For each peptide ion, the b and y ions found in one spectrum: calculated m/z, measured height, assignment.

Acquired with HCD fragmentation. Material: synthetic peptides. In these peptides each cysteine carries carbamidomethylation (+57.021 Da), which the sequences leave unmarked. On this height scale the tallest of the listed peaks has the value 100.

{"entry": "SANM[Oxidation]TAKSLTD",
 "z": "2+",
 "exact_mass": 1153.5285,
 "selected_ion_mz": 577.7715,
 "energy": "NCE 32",
 "peaks": [[134.045,26,"y(1)"],[159.076,30,"b(2)"],[235.092,100,"y(2)"],[273.119,23,"b(3)"],[348.177,3,"y(3)"],[368.198,2,"y(7)++"],[404.187,7,"b(8)++"],[420.155,15,"b(4)"],[441.715,4,"y(8)++"],[460.729,1,"b(9)++"],[498.737,10,"y(9)++"],[511.253,6,"b(10)++"],[521.202,4,"b(5)"],[563.304,22,"y(5)"],[592.240,8,"b(6)"],[634.341,29,"y(6)"],[720.334,4,"b(7)"],[735.388,43,"y(7)"],[807.367,23,"b(8)"],[882.424,16,"y(8)"],[920.451,20,"b(9)"],[996.467,8,"y(9)"]]}

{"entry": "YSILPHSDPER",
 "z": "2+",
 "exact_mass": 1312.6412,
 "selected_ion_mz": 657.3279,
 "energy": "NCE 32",
 "peaks": [[175.119,16,"y(1)"],[251.103,21,"b(2)"],[364.187,12,"b(3)"],[370.670,20,"y(6)++"],[401.214,67,"y(3)"],[419.196,32,"y(7)++"],[475.738,4,"y(8)++"],[516.241,4,"y(4)"],[575.796,2,"y(10)++"],[603.273,13,"y(5)"],[740.332,8,"y(6)"],[837.385,100,"y(7)"],[913.441,1,"b(8)"],[950.469,12,"y(8)"],[1063.553,2,"y(9)"],[1150.585,1,"y(10)"]]}

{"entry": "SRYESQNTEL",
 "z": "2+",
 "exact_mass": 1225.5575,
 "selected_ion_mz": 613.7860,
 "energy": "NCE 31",
 "peaks": [[132.102,25,"y(1)"],[244.140,13,"b(2)"],[261.145,5,"y(2)"],[376.172,4,"b(6)++"],[433.194,11,"b(7)++"],[483.717,33,"b(8)++"],[536.246,53,"b(4)"],[623.278,32,"b(5)"],[751.337,100,"b(6)"],[865.380,83,"b(7)"],[966.428,51,"b(8)"],[1095.470,43,"b(9)"]]}

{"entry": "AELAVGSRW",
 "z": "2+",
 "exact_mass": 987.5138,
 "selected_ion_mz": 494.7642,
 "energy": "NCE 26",
 "peaks": [[201.087,62,"b(2)"],[205.097,4,"y(1)"],[302.664,4,"y(5)++"],[314.171,47,"b(3)"],[361.198,3,"y(2)"],[385.208,35,"b(4)"],[394.724,15,"y(7)++"],[448.230,8,"y(3)"],[459.246,1,"y(8)++"],[484.277,10,"b(5)"],[505.252,100,"y(4)"],[541.298,2,"b(6)"],[604.320,91,"y(5)"],[675.357,85,"y(6)"],[784.431,7,"b(8)"],[788.441,58,"y(7)"]]}

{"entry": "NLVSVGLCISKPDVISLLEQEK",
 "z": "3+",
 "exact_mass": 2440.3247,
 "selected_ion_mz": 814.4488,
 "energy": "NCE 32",
 "peaks": [[147.113,16,"y(1)"],[228.134,95,"b(2)"],[276.155,11,"y(2)"],[327.203,65,"b(3)"],[404.214,14,"y(3)"],[414.235,9,"b(4)"],[533.257,33,"y(4)"],[646.341,26,"y(5)"],[699.896,6,"y(12)++"],[759.425,10,"y(6)"],[846.457,42,"y(7)"],[879.969,13,"y(15)++"],[936.511,18,"y(16)++"],[956.523,7,"b(9)"],[959.541,16,"y(8)"],[965.022,43,"y(17)++"],[1014.556,16,"y(18)++"],[1058.072,56,"y(19)++"],[1107.606,45,"y(20)++"],[1270.689,100,"y(11)"],[1398.784,16,"y(12)"],[1485.816,29,"y(13)"],[1598.900,7,"y(14)"]]}

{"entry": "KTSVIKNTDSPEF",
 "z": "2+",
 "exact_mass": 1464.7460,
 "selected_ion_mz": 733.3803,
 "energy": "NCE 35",
 "peaks": [[166.086,22,"y(1)"],[230.150,21,"b(2)"],[295.129,11,"y(2)"],[317.182,5,"b(3)"],[392.182,100,"y(3)"],[416.250,17,"b(4)"],[436.764,3,"b(8)++"],[479.214,14,"y(4)"],[494.277,3,"b(9)++"],[529.334,25,"b(5)"],[537.793,3,"b(10)++"],[586.320,5,"b(11)++"],[650.841,5,"b(12)++"],[657.429,8,"b(6)"],[771.472,2,"b(7)"],[872.520,3,"b(8)"],[937.426,11,"y(8)"],[987.547,8,"b(9)"],[1050.510,5,"y(9)"],[1074.579,19,"b(10)"]]}

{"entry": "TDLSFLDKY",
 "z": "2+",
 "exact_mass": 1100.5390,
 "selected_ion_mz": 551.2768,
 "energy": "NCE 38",
 "peaks": [[182.081,13,"y(1)"],[217.082,100,"b(2)"],[310.176,54,"y(2)"],[417.198,6,"b(4)"],[425.203,38,"y(3)"],[538.287,23,"y(4)"],[564.266,1,"b(5)"],[685.356,23,"y(5)"],[772.388,35,"y(6)"],[885.472,18,"y(7)"],[1000.499,6,"y(8)"]]}

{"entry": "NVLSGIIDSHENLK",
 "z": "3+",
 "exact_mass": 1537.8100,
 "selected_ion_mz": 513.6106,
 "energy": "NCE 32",
 "peaks": [[147.113,23,"y(1)"],[214.119,63,"b(2)"],[260.197,8,"y(2)"],[320.674,3,"y(5)++"],[327.203,14,"b(3)"],[364.190,14,"y(6)++"],[374.240,12,"y(3)"],[421.704,9,"y(7)++"],[478.246,48,"y(8)++"],[503.282,13,"y(4)"],[534.788,16,"y(9)++"],[563.299,51,"y(10)++"],[606.815,89,"y(11)++"],[640.341,17,"y(5)"],[663.357,70,"y(12)++"],[727.373,35,"y(6)"],[842.400,89,"y(7)"],[955.484,100,"y(8)"],[1068.568,6,"y(9)"],[1125.590,20,"y(10)"],[1212.622,12,"y(11)"]]}

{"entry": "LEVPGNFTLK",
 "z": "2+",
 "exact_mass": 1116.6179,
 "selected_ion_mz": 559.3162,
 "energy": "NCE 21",
 "peaks": [[243.134,74,"b(2)"],[342.202,37,"b(3)"],[388.719,11,"y(7)++"],[438.253,26,"y(8)++"],[679.377,2,"y(6)"],[776.430,100,"y(7)"],[875.499,22,"y(8)"],[1004.541,2,"y(9)"]]}

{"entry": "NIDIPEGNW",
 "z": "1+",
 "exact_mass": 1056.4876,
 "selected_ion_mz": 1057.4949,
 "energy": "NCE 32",
 "peaks": [[205.097,6,"y(1)"],[228.134,26,"b(2)"],[319.140,3,"y(2)"],[343.161,41,"b(3)"],[376.162,7,"y(3)"],[456.245,3,"b(4)"],[505.204,3,"y(4)"],[602.257,100,"y(5)"],[715.341,6,"y(6)"]]}

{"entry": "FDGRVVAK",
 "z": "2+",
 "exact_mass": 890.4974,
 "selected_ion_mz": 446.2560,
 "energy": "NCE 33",
 "peaks": [[147.113,87,"y(1)"],[218.150,53,"y(2)"],[238.616,3,"b(4)++"],[263.103,14,"b(2)"],[288.150,6,"b(5)++"],[315.208,100,"y(6)++"],[317.218,8,"y(3)"],[337.685,4,"b(6)++"],[372.722,13,"y(7)++"],[416.287,4,"y(4)"],[476.225,31,"b(4)"],[572.388,1,"y(5)"],[575.294,31,"b(5)"],[629.409,44,"y(6)"],[674.362,50,"b(6)"],[744.436,66,"y(7)"],[745.399,54,"b(7)"]]}

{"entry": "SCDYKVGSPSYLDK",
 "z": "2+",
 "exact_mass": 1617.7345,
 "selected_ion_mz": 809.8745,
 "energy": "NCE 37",
 "peaks": [[147.113,44,"y(1)"],[248.070,39,"b(2)"],[262.140,50,"y(2)"],[363.097,100,"b(3)"],[375.224,24,"y(3)"],[526.160,14,"b(4)"],[538.287,16,"y(4)"],[547.298,5,"y(10)++"],[625.319,6,"y(5)"],[654.255,4,"b(5)"],[722.372,41,"y(6)"],[753.324,21,"b(6)"],[809.404,21,"y(7)"],[866.425,36,"y(8)"],[897.377,5,"b(8)"],[965.494,28,"y(9)"],[1081.462,6,"b(10)"],[1093.589,12,"y(10)"],[1256.652,4,"y(11)"],[1371.679,3,"y(12)"]]}

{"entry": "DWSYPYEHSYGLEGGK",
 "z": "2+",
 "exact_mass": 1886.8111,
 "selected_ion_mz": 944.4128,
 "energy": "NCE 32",
 "peaks": [[147.113,13,"y(1)"],[204.134,11,"y(2)"],[261.156,42,"y(3)"],[302.114,76,"b(2)"],[389.146,55,"b(3)"],[390.198,15,"y(4)"],[503.282,6,"y(5)"],[538.754,4,"y(10)++"],[560.304,22,"y(6)"],[620.286,13,"y(11)++"],[668.812,77,"y(12)++"],[723.367,20,"y(7)"],[750.344,23,"y(13)++"],[793.860,10,"y(14)++"],[810.399,41,"y(8)"],[886.899,6,"y(15)++"],[947.458,49,"y(9)"],[1076.501,29,"y(10)"],[1239.564,18,"y(11)"],[1336.617,100,"y(12)"],[1499.680,9,"y(13)"],[1586.712,9,"y(14)"]]}